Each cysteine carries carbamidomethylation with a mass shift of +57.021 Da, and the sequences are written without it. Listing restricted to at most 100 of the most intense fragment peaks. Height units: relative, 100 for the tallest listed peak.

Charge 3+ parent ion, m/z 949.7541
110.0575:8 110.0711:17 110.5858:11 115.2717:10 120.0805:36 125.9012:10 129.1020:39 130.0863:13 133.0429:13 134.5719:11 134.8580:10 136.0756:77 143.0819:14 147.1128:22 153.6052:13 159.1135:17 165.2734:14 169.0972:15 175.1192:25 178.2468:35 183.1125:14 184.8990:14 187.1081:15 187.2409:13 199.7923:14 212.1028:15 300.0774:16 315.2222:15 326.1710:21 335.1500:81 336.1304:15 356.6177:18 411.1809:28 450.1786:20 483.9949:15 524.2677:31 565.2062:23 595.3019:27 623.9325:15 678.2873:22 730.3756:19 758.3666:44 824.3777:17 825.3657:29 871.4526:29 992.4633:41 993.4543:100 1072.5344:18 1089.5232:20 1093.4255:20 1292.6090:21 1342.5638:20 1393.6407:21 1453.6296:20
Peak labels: 110.0711 imm(H) | 120.0805 imm(F) | 133.0429 a(1) | 136.0756 imm(Y) | 169.0972 PA internal | 175.1192 y(1) | 335.1500 y(2) | 411.1809 b(3) | 450.1786 y(3) | 524.2677 b(4) | 565.2062 y(4) | 595.3019 b(5) | 678.2873 y(5) | 730.3756 a(6) | 758.3666 b(6) | 825.3657 y(6) | 871.4526 b(7) | 993.4543 y(8)
Best hit: CIHIAYIAEGYTDAEM[Oxidation]PAFLN[Deamidated]DCR
Reliability: almost certain
Modified residues: oxidation on M16 and deamidation on N21
Molecular formula: C123H183N31O41S3
Monoisotopic mass: 2846.2350 Da
Share of listed intensity explained: 50%
Order not fixed by the main ion series: C1-H3, A8-M16, P17-A18

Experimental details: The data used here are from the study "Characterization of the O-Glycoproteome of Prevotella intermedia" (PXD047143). Sample source (organism): Prevotella intermedia ATCC 25611 = DSM 20706. Sample details: strain: ATCC 25611. Protease used: trypsin. What were the spectra measured on? Orbitrap Fusion Lumos.